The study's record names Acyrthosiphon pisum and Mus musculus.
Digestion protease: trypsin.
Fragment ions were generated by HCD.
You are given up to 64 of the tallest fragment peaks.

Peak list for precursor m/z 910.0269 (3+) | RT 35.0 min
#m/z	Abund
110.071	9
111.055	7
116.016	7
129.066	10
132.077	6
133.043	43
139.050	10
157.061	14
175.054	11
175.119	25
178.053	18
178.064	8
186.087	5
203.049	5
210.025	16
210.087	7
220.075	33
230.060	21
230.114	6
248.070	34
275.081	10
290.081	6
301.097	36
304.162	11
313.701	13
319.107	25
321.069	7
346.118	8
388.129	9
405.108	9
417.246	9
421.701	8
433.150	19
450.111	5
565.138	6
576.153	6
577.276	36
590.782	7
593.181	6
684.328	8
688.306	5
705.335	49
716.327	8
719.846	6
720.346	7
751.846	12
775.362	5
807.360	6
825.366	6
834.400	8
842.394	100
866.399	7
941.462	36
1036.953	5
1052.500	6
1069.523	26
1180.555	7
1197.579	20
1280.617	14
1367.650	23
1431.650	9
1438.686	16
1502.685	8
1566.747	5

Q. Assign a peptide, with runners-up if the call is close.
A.
- C(+57.02)SANC(+57.02)C(+57.02)EDTQASM(+15.99)QQVHQC(+57.02)IER (prob. 99%)

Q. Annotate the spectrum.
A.
110.071  imm. H
133.043  a1
175.119  y1
186.087  int(AN)
220.075  a2
230.060  b2-H2O
230.114  int(TQ)
248.070  b2
275.081  int(NC(+57.02))
290.081  int(C(+57.02)E)
301.097  b3-H2O
304.162  y2
319.107  b3
321.069  int(C(+57.02)C(+57.02))
346.118  int(ANC(+57.02))
405.108  int(C(+57.02)ED)
417.246  y3
421.701  y6²⁺
433.150  b4
450.111  int(C(+57.02)C(+57.02)E)
565.138  int(C(+57.02)C(+57.02)ED)
576.153  b5-NH3
577.276  y4
590.782  y9-NH3²⁺
593.181  b5
684.328  y11-CH4SO²⁺
688.306  y5-NH3
705.335  y5
716.327  y11²⁺
719.846  y12-CH4SO²⁺
720.346  y12-CH4SO²⁺ M+1
751.846  y12²⁺
807.360  y13-NH3²⁺
825.366  y6-NH3
834.400  y14-CH4SO²⁺
842.394  y6
866.399  y14²⁺
941.462  y7
1052.500  y8-NH3
1069.523  y8
1180.555  y9-NH3
1197.579  y9
1280.617  y10-CH4SO
1367.650  y11-CH4SO
1431.650  y11
1438.686  y12-CH4SO
1502.685  y12
1566.747  y13-CH4SO